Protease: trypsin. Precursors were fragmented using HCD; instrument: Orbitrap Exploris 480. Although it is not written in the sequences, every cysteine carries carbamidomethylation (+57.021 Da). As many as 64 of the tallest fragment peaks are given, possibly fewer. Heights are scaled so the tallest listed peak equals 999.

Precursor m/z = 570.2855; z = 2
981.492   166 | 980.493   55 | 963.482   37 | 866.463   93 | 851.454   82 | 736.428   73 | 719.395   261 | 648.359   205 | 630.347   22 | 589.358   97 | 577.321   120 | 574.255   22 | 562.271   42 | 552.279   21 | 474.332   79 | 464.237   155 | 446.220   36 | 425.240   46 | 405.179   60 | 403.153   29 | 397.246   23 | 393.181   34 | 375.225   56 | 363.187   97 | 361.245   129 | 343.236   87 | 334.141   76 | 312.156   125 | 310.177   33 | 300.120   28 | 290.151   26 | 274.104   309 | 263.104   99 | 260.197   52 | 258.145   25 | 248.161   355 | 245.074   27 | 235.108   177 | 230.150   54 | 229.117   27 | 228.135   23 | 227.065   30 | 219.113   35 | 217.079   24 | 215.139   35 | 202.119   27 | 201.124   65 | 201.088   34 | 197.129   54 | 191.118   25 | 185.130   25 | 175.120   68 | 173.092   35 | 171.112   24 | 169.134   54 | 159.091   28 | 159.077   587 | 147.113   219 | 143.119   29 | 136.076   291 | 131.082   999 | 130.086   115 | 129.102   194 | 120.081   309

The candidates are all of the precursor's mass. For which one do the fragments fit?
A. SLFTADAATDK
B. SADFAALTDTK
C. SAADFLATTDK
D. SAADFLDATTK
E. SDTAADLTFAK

Pick B, SADFAALTDTK.

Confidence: 99%
Ion assignments:
- Imm-F, 120.081
- y1-H2O+, 129.102
- y1-NH3+, 130.086
- a2+, 131.082
- y1+, 147.113
- b2+, 159.077
- int(AL), 185.130
- int(FA-CO), 191.118
- int(LT-H2O), 197.129
- int(LT), 215.139
- int(FA), 219.113
- y2-H2O+, 230.150
- int(DF-CO), 235.108
- y2+, 248.161
- int(DF), 263.104
- b3+, 274.104
- int(FAA), 290.151
- int(ADF), 334.141
- y3+, 363.187
- int(ADFA), 405.179
- y4+, 464.237
- y5+, 577.321
- y6-H2O+, 630.347
- y6+, 648.359
- y7+, 719.395
- y8+, 866.463
- y9-H2O+, 963.482
- y9+, 981.492